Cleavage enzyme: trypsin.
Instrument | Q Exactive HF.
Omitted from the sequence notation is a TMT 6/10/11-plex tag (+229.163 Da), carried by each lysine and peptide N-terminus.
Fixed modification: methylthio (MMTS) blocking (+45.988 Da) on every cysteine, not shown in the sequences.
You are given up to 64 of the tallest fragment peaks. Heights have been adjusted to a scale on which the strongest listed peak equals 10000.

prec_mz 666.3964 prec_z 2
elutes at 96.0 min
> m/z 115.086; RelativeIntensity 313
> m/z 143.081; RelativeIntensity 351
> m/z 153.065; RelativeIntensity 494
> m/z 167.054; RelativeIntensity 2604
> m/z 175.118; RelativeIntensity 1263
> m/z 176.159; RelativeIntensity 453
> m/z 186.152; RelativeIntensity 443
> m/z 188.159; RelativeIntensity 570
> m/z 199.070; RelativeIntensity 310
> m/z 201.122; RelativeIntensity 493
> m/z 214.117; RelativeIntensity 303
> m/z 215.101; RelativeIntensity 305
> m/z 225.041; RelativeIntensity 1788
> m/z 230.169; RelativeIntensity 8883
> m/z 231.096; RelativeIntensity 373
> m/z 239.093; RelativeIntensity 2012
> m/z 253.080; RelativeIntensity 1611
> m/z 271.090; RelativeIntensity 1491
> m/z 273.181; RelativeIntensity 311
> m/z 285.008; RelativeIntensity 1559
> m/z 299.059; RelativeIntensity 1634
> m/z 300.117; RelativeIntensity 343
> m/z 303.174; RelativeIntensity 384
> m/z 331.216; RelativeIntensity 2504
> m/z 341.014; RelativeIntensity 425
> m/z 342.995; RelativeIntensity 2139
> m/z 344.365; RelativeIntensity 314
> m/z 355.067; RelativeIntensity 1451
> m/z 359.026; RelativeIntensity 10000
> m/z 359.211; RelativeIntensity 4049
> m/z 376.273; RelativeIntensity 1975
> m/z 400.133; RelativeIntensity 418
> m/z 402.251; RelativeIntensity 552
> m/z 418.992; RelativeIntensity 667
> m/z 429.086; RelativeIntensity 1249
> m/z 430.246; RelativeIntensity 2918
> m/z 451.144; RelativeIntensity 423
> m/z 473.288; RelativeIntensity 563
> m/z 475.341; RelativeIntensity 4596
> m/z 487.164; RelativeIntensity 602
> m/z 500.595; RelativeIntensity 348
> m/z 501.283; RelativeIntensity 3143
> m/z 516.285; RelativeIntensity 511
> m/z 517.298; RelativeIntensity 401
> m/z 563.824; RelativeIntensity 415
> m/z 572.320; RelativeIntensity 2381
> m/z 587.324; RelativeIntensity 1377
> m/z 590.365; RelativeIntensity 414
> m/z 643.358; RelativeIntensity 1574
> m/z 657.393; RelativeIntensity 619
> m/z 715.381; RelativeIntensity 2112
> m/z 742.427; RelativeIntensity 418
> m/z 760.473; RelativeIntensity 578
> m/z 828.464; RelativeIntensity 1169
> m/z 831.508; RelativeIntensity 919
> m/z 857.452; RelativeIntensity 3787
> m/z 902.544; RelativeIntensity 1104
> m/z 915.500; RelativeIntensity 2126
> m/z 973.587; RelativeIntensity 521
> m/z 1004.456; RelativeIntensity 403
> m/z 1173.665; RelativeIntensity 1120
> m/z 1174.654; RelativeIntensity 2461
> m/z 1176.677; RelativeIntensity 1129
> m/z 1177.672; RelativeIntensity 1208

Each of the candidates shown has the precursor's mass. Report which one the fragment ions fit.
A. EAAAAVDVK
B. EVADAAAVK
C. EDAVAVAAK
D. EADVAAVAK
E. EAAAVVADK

Answer: A

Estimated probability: 0.99
Peak identities: 214.117 [AAA internal], 230.169 [whole tag], 331.216 [a1], 359.211 [b1], 376.273 [y1], 402.251 [a2], 430.246 [b2], 473.288 [a3], 475.341 [y2], 501.283 [b3], 572.320 [b4], 590.365 [y3], 643.358 [b5], 657.393 [p-18^2+], 742.427 [b6], 760.473 [y5], 831.508 [y6], 857.452 [b7], 902.544 [y7], 973.587 [y8]